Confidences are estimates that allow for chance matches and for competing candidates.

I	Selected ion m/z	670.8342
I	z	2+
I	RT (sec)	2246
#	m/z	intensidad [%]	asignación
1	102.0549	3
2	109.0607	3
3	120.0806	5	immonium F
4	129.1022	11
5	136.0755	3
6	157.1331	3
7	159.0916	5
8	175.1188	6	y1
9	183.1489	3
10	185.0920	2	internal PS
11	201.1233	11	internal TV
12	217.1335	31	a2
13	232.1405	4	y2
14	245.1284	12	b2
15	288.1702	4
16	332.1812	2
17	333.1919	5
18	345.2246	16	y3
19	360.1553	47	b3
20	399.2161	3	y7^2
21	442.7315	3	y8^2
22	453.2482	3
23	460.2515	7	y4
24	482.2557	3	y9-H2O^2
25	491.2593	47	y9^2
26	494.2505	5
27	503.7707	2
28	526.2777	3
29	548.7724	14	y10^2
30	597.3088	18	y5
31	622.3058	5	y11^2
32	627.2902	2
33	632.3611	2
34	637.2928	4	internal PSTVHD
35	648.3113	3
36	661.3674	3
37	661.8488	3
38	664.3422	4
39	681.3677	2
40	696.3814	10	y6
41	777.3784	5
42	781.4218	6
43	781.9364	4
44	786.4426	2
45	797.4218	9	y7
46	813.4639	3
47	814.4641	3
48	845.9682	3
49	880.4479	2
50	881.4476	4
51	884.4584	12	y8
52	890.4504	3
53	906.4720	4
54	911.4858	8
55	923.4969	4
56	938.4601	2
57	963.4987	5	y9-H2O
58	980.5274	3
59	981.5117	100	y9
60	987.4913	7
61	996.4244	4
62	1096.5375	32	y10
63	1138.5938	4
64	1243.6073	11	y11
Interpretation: PFDPSTVHDIGR, probability 99%
Molecular formula: C59H89N17O19
Calculated mass: 1339.6521 Da
Mass error: +1.3 ppm
Matched intensity: 74%
Source protein: Ribosome-recycling factor (frr, B2UKL9)
Taxon: Akkermansia muciniphila
Precursor neutral mass: 1339.654 Da
Stretches of unproven order: none

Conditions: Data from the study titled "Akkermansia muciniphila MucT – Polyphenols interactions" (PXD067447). This sample is of Akkermansia muciniphila ATCC BAA-835 origin. Experimental condition: strain: MucT (ATCC BAA-835); material: cells; medium: basal medium; treatment: vehicle control; time: 12 h. Proteins were subjected to digestion with trypsin. Mass spectrometer Orbitrap Exploris 480, fragmentation HCD.